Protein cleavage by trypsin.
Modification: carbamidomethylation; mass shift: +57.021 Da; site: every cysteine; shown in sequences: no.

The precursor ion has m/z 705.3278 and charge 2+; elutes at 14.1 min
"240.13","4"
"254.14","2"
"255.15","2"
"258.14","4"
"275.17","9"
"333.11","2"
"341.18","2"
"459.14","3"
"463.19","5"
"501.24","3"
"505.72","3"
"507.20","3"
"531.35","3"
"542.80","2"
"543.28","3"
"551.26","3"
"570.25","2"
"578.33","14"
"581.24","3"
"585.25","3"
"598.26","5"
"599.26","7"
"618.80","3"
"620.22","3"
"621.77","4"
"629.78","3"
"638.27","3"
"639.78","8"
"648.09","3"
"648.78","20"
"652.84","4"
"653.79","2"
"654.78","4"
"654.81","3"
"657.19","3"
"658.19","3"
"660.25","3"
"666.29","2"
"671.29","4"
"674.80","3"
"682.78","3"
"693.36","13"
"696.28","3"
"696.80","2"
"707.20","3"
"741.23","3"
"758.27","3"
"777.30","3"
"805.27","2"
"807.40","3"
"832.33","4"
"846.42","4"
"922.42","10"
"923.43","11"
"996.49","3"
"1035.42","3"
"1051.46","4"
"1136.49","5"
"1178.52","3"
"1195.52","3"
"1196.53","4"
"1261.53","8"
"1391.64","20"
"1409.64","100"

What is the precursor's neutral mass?
By the relation M = (m/z − 1.00728) × 2, M is 1408.641 Da.

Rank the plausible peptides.
LTGSEDNDGFVQK [0.99]

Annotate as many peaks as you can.
275.17 -> y2 | 341.18 -> b4-H2O | 578.33 -> y5 | 585.25 -> b6-H2O | 598.26 -> y11++ | 639.78 -> y12-H2O++ | 648.78 -> y12++ | 693.36 -> y6 | 696.80 -> precursor-NH3++ | 807.40 -> y7 | 832.33 -> b8 | 922.42 -> y8 | 923.43 -> y8 isotope | 1051.46 -> y9 | 1178.52 -> y11-NH3 | 1195.52 -> y11 | 1196.53 -> y11 isotope | 1409.64 -> precursor

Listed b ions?
b8.

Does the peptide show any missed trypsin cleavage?
None were missed.

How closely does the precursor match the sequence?
The theoretical value, m/z 705.3308, yields a relative error of -4.2 ppm.

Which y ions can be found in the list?
y2, y5, y6, y7, y8, y9, y11 and y12.